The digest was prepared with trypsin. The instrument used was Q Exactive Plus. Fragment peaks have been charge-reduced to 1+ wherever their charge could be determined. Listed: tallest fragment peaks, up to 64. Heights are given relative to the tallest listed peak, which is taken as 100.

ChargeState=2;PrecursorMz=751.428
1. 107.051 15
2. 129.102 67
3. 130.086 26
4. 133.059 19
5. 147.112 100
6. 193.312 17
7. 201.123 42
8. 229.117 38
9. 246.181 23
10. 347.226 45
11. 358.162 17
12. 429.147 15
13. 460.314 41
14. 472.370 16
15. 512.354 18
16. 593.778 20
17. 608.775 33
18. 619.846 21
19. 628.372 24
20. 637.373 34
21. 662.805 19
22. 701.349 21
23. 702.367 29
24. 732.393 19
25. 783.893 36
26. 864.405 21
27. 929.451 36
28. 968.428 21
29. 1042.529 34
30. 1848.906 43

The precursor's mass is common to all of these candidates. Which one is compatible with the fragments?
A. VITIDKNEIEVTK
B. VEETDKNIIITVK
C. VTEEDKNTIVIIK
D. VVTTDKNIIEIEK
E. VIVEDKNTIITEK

It's B: VEETDKNIIITVK. Matches among the b and y ions: 2 for A, 9 for B, 2 for C, 1 for D and 1 for E.

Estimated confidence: 99%
Peaks accounted for: y1 (147.112) | y2 (246.181) | y3 (347.226) | y4 (460.314) | y11^2+ (637.373) | b2 (229.117) | b3 (358.162) | b8 (929.451) | b9 (1042.529) | y1-H2O (129.102) | y1-NH3 (130.086) | y11-H2O^2+ (628.372) | b11-H2O^2+ (619.846) | a2 (201.123)